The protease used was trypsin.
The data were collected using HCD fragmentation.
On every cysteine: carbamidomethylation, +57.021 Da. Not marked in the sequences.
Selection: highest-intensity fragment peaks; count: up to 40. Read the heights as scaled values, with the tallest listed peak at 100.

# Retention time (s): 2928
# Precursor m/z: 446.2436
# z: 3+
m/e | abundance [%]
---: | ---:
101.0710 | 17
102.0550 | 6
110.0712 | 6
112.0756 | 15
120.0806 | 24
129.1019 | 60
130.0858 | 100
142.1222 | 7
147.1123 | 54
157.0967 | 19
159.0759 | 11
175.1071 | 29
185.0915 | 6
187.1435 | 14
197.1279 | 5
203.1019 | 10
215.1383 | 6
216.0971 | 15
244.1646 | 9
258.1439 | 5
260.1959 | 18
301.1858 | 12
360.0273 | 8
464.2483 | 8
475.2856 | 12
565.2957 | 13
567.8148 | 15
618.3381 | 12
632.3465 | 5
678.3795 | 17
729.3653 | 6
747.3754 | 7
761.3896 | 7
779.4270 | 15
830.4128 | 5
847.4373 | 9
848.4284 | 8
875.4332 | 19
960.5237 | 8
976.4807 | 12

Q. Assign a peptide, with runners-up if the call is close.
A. TTNERFLSQIK, probability 0.99

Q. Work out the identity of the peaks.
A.
ion	m/z
y1-NH3	130.0858
y1-H2O	129.1019
y1	147.1123
a2	175.1071
Imm-F	120.0806
y2	260.1959
Imm-Q	101.0710
y9 2+	567.8148
internal TN	216.0971
y4	475.2856
y10 2+	618.3381
b2	203.1019
Imm-E	102.0550
b2-H2O	185.0915
Probable second peptide in the scan: LTITYGPK/2 at m/z 446.76, with b2 215.1383, y2 244.1646, y3 301.1858, y4 464.2483, y5 565.2957, y6 678.3795, y7 779.4270